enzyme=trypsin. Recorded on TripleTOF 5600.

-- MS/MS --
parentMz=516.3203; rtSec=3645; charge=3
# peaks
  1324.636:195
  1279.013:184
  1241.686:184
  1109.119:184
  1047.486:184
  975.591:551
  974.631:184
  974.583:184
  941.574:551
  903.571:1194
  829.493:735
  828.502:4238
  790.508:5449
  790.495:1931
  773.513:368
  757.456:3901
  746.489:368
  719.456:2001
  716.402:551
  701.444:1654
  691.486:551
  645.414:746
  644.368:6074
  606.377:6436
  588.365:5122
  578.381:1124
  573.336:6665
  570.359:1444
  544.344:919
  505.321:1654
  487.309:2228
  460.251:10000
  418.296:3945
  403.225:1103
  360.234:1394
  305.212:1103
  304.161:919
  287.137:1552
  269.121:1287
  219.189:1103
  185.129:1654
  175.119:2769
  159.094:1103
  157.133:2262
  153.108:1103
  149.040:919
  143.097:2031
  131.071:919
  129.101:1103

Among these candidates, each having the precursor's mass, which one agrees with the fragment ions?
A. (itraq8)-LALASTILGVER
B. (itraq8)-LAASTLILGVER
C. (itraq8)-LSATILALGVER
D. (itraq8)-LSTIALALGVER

(itraq8)-LSTIALALGVER, candidate D.

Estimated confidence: 99%
Identified fragments: internal IA-CO at 157.133; y1 at 175.119; internal IA at 185.129; y2-NH3 at 287.137; y2 at 304.161; whole tag at 305.212; y3 at 403.225; b1 at 418.296; y4 at 460.251; b2-H2O at 487.309; b2 at 505.321; y5 at 573.336; a3 at 578.381; b3-H2O at 588.365; b3 at 606.377; y6 at 644.368; b4-H2O at 701.444; b4 at 719.456; y7 at 757.456; b5 at 790.495; y8 at 828.502; b6 at 903.571; y9 at 941.574; b7 at 974.631